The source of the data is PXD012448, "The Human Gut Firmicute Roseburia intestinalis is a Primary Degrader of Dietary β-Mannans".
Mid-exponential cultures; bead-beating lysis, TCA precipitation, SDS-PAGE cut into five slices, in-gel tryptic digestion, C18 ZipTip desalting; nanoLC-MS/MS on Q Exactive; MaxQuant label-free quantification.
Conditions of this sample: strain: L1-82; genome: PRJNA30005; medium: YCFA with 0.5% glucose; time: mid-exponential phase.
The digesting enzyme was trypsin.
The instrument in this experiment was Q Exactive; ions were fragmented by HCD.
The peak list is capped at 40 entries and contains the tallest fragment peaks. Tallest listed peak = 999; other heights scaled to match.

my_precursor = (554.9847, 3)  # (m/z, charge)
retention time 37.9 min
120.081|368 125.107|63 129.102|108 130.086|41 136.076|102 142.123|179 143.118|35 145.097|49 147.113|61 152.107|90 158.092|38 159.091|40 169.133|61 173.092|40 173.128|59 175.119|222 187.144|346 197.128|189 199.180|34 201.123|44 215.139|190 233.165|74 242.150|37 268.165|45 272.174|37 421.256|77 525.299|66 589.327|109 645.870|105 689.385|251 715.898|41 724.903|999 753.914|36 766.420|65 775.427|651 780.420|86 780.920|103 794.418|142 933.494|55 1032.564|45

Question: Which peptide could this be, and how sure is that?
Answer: LTASLQVRPFEFVR - confident

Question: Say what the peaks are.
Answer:
120.081: Imm-F
145.097: internal TA-CO
158.092: y1-NH3
173.092: internal TA
173.128: internal SL-CO
175.119: y1
187.144: a2
197.128: b2-H2O
201.123: internal SL
215.139: b2
242.150: internal LQ
268.165: b3-H2O
421.256: y3
525.299: y8++
589.327: y9++
645.870: y10++
689.385: y11++
715.898: y12-H2O++
724.903: y12++
766.420: y13-H2O++
775.427: y13++
794.418: y6
933.494: y7-NH3
1032.564: y8-NH3

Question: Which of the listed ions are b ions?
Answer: b2.